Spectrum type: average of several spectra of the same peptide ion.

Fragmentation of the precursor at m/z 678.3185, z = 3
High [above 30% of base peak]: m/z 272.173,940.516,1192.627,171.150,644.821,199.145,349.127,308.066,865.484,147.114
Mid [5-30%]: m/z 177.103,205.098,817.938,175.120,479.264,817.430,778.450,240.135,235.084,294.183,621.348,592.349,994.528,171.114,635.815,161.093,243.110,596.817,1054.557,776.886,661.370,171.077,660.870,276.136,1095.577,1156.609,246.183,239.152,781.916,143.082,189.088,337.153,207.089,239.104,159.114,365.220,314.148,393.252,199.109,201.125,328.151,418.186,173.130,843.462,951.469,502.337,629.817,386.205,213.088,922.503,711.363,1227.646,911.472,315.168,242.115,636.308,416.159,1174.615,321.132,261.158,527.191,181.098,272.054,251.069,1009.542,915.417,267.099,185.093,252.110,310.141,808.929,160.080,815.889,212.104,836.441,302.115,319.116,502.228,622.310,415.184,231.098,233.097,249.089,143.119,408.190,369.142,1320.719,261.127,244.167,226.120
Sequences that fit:
* MS[+79.9663]TANQKPTESVSLNAFK (confidence 0.75)
* MST[+79.9663]ANQKPTESVSLNAFK (confidence 0.25)
Taxon: Escherichia coli
Peaks accounted for for the first candidate: 1192.627 is y11, 865.484 is y8, 147.114 is y1, 817.938 is y15++ 13C, 479.264 is y4, 817.430 is y15++, 778.450 is y7, 240.135 is y4++, 294.183 is y2, 592.349 is y5, 994.528 is y9, 596.817 is y11++, 661.370 is y6-H2O, 660.870 is y12++, 1095.577 is y10, 781.916 is y14++, 365.220 is y3, 314.148 is internal-ANQ, 328.151 is internal-PTE, 386.205 is internal-SLNA, 315.168 is internal-SLN, 1174.615 is y11-H2O, 310.141 is internal-PTE-H2O, 808.929 is y15-NH3++, 302.115 is b3-H3PO4, 415.184 is internal-PTES, 1320.719 is y12

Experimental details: Species: Escherichia coli. Fragmentation: HCD.